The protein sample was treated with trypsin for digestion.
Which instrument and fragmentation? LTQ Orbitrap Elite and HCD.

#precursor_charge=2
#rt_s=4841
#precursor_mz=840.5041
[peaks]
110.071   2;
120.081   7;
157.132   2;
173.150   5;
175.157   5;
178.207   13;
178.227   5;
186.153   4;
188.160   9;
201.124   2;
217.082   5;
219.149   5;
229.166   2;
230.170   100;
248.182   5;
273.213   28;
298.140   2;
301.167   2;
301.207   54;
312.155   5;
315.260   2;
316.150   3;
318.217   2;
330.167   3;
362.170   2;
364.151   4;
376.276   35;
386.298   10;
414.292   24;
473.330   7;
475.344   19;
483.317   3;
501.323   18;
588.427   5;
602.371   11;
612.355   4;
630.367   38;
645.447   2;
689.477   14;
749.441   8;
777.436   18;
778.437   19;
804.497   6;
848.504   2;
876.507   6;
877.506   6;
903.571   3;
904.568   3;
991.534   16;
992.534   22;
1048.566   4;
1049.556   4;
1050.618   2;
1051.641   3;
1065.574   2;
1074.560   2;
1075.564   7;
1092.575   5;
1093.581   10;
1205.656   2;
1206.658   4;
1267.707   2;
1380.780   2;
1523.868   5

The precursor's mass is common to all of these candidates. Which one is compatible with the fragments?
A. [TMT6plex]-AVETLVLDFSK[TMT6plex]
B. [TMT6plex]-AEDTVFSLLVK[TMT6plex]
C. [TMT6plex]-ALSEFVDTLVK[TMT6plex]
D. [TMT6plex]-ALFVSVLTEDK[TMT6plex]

Answer: C

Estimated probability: 99%
Labelled peaks: 120.081 imm(F), 201.124 internal LS, 217.082 internal SE, 230.170 intact tag, 273.213 a1, 298.140 internal VDT-H2O, 301.207 b1, 312.155 internal LSE-H2O, 316.150 internal VDT, 330.167 internal LSE, 362.170 internal FVD, 364.151 internal SEF, 376.276 y1, 386.298 a2, 414.292 b2, 473.330 a3, 475.344 y2, 483.317 b3-H2O, 501.323 b3, 588.427 y3, 602.371 a4, 612.355 b4-H2O, 630.367 b4, 689.477 y4, 749.441 a5, 777.436 b5, 804.497 y5, 848.504 a6, 876.507 b6, 877.506 b6+i, 903.571 y6, 991.534 b7, 1074.560 b8-H2O, 1092.575 b8, 1205.656 b9